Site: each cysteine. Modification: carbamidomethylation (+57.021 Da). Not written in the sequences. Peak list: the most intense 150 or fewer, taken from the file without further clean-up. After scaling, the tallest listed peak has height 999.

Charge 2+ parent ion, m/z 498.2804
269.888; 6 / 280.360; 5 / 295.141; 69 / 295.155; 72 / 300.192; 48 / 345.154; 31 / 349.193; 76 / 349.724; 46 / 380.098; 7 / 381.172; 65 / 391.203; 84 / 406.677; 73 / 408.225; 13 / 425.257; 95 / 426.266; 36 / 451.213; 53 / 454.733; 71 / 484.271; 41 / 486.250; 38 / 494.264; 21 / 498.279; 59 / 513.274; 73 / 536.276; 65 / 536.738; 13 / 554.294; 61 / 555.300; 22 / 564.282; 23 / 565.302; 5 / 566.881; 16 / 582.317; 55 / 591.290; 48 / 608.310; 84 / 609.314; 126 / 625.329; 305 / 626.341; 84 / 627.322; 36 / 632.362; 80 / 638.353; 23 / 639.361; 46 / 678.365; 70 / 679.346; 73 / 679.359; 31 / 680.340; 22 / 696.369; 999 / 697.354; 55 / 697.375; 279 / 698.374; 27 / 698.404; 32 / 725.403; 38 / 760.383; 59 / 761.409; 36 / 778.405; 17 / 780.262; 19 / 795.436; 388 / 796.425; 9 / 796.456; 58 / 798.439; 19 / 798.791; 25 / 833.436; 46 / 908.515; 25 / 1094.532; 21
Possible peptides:
#1 SLVAAELHR (very strong)
Calculated monoisotopic mass: 994.5560 Da
Precursor mass error: -9.8 ppm
Matched intensity: 60%
Cleavages seen: 6 of 8
Stretches of unproven order: L7-R9
Fragment ions: 425.257 y3, 554.294 y4, 625.329 y5, 696.369 y6, 795.436 y7, 908.515 y8, 300.192 b3, 295.141 y2-NH3, 408.225 y3-NH3, 536.276 y4-H2O, 608.310 y5-NH3, 678.365 y6-H2O, 679.346 y6-NH3, 778.405 y7-NH3, 498.279 p 2+, 555.300 y4 isotope, 697.375 y6 isotope, 698.374 y6 2nd isotope

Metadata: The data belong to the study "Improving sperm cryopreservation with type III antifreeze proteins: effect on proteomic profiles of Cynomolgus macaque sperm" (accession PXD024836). Sample details: organism: Macaca fascicularis; material: sperm. Proteins were proteolysed with trypsin. Spectra from timsTOF Pro.